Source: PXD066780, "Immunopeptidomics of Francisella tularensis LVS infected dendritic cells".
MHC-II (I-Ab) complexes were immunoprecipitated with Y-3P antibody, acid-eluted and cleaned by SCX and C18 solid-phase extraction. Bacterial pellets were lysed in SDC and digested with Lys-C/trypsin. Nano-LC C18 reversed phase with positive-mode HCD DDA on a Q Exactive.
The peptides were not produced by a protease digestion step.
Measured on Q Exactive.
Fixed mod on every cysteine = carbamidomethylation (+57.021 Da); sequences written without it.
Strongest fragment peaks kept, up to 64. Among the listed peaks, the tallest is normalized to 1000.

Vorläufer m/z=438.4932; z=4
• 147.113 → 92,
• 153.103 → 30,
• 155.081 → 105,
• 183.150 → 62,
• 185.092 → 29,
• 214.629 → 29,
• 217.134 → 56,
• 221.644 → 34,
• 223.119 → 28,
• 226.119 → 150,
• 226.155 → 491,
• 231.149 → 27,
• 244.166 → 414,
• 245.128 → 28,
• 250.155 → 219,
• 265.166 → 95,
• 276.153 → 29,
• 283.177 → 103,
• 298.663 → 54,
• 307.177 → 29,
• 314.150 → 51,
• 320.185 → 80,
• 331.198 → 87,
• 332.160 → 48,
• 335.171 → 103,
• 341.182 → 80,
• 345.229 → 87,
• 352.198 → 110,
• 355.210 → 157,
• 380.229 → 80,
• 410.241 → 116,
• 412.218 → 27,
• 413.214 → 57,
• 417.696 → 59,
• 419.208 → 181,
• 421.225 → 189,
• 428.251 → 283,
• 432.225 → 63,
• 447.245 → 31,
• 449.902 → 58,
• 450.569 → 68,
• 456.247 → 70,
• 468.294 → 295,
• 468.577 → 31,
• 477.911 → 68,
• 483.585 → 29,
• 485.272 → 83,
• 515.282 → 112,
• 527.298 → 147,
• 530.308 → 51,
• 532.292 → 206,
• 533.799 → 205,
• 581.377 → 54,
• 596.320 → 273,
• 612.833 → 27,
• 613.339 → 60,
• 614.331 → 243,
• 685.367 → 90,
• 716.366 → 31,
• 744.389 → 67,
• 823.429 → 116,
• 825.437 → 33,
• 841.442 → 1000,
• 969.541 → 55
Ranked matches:
1. GPKPFSAPKPQTSPSPK [high, 99%]
Precursor error: +1.3 ppm; Matched intensity: 67%; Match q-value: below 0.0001; Source protein: Adenylyl cyclase-associated protein 1 (Cap1, P40124); Protein positions: 295-311; Species: Mus musculus; Neutral mass: 1749.944 Da; Order not fixed by the main ion series: G1-P2, Q11-T12
Ion assignments: y1 147.113; b2 155.081; internal-SP 185.092; y4++ 214.629; internal-PF-CO 217.134; internal-PQ 226.119; y2-H2O 226.155; y2 244.166; internal-PF 245.128; b3-H2O 265.166; b3 283.177; b6-H2O++ 298.663; internal-PFS-H2O 314.150; y3 331.198; internal-PFS 332.160; b4 380.229; y4-H2O 410.241; y8-H2O++ 412.218; y8++ 421.225; y4 428.251; b9-NH3++ 447.245; y9++ 485.272; y5 515.282; b5 527.298; y10++ 533.799; b6-H2O 596.320; y12++ 612.833; b6 614.331; b7 685.367; y7 744.389; y8-H2O 823.429; y8 841.442; y9 969.541